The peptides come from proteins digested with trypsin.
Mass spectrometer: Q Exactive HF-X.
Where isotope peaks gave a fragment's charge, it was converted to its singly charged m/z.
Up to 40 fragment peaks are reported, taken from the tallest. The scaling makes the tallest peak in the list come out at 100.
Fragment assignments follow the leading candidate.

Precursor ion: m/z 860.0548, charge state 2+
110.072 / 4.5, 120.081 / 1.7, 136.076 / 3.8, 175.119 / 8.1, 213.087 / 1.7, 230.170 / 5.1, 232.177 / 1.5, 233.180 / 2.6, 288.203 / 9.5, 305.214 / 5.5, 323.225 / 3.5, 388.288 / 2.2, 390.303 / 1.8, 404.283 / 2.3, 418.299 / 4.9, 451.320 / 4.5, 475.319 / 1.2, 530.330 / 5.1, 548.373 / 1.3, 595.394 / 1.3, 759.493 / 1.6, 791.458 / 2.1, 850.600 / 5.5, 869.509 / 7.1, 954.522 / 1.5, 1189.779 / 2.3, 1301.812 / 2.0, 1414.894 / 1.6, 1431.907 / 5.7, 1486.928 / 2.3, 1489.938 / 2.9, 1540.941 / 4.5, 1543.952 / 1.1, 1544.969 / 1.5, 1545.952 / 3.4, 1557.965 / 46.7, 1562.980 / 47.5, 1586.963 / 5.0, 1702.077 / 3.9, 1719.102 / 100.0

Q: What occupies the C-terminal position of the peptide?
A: Arginine, i.e. R.

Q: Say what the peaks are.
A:
m/z 175.119: y1
m/z 288.203: y2
m/z 530.330: y4
m/z 869.509: y7
m/z 1301.812: y8
m/z 418.299: b1
m/z 850.600: b2
m/z 1189.779: b5
m/z 595.394: b5^2+
m/z 1431.907: b7
m/z 390.303: a1
m/z 1719.102: precursor
m/z 305.214: whole tag

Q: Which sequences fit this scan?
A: [+304.2071]-LK[+304.2071]PLELELR [99%]

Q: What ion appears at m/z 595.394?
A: That's b5^2+ at m/z 595.394, in other words the first 5 residues (LKPLE), charge 2+.